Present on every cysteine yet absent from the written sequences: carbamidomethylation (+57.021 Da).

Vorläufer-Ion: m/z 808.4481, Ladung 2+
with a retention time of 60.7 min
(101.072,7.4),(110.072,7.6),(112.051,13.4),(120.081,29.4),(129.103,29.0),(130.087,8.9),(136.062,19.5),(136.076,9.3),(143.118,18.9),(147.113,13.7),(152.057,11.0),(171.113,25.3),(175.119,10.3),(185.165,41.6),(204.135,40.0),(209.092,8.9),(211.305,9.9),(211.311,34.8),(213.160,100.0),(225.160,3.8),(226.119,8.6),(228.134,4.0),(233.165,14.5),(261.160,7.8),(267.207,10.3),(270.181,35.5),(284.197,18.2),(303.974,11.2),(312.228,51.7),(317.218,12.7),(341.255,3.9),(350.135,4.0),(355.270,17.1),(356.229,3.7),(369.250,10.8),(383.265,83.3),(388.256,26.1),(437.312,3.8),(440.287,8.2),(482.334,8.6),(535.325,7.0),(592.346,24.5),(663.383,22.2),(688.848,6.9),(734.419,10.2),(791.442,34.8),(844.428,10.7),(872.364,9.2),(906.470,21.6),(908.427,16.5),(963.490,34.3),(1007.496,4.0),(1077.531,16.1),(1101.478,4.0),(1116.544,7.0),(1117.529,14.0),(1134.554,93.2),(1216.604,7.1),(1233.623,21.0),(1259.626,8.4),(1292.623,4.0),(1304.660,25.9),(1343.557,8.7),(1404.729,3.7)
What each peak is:
y1 +K: 147.113
y2 +G: 204.135
y3 +I: 317.218
y4 +A: 388.256
y5 +F: 535.325
y6 +G: 592.346
y7 +A: 663.383
y8 +A: 734.419
y9 +G: 791.442
y10 +N[+0.9840]: 906.470
y11 +G: 963.490
y12 +N: 1077.531
y13 +G: 1134.554
y14 +V: 1233.623
y15 +A: 1304.660
b2 +VL: 213.160
b3 +V: 312.228
b4 +A: 383.265
b5 +V: 482.334
y1-H2O: 129.103
y1-NH3: 130.087
y13-NH3: 1117.529
y14-NH3: 1216.604
a2: 185.165
a4: 355.270
int. VA-CO: 143.118
int. VA: 171.113
int. AVG: 228.134
int. VAV: 270.181
int. LVA: 284.197
immonium F: 120.081
Rank 1: VLVAVGNGN[+0.9840]GAAGFAIGK
Match probability: 0.99
Other contenders: none
Calculated monoisotopic mass: 1614.8730 Da; Backbone bonds with an ion: 16 of 17; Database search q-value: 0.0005; Observed mass: 1614.882 Da; Residues the ladder does not order: V1-L2

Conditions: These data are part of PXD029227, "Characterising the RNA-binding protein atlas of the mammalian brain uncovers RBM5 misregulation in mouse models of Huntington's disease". Species sampled: Mus musculus. The sample: material: brain hemisphere dissociated cells; genotype: wild type (R6/2 littermate); treatment: UV cross-linked (254 nm); extract: oligo(dT) pull-down of RNA-bound peptides; method: Q Exactive HF, C18 nanoLC, DDA. Digestion was done with trypsin. Peptide fragmentation: HCD.